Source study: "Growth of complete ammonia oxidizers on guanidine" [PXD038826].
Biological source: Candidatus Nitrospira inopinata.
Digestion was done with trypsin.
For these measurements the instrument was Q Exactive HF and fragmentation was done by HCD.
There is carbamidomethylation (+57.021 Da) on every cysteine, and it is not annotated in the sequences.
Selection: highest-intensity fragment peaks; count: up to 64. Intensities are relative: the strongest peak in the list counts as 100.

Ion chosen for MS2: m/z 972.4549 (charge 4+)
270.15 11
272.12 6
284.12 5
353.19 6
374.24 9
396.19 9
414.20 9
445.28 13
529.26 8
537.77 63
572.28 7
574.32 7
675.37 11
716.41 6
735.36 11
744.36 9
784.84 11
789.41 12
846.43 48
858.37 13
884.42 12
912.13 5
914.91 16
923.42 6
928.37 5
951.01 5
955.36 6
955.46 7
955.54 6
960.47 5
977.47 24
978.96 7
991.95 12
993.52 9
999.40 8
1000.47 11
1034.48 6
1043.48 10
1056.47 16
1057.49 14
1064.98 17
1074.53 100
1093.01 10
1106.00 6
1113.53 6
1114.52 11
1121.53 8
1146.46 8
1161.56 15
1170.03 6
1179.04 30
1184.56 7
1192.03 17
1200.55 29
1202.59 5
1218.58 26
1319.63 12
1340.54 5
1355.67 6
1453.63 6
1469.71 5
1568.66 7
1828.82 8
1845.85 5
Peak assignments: 270.15 (internal PAT), 272.12 (internal VGD), 284.12 (internal DPA), 374.24 (y3), 414.20 (internal PATGS), 445.28 (y4), 537.77 (y10++), 572.28 (y11-H2O++), 574.32 (y5), 675.37 (y6), 735.36 (y15-H2O++), 744.36 (y15++), 784.84 (b15++), 789.41 (y7), 846.43 (y8), 858.37 (b16++), 914.91 (b17++), 928.37 (b9), 977.47 (y9), 991.95 (b18-NH3++), 999.40 (b10), 1000.47 (b18++), 1056.47 (b19-NH3++), 1064.98 (b19++), 1074.53 (y10), 1106.00 (b20-NH3++), 1114.52 (b20++), 1146.46 (b11), 1161.56 (y11), 1192.03 (b22-NH3++), 1200.55 (b22++), 1218.58 (y12), 1319.63 (y13), 1340.54 (b13), 1453.63 (b14), 1469.71 (y15-H2O), 1568.66 (b15), 1828.82 (b17)
Best hit: DTSEAETGHAFGHLDFLK(+43.01)EVGDPATGSPMGNTEANLK [highly likely, 90%]
Chemical formula: C165H252N46O61S
Monoisotopic mass: 3885.7752 Da
Precursor error: +3.9 ppm
Intensity explained: 74%
Bonds covered: 23 of 36
Taxon: Candidatus Nitrospira
Precursor neutral mass: 3885.790 Da
Residues whose order the peaks leave open: D1-H9, G12-H13, G21-D22, P23-A24, N35-K37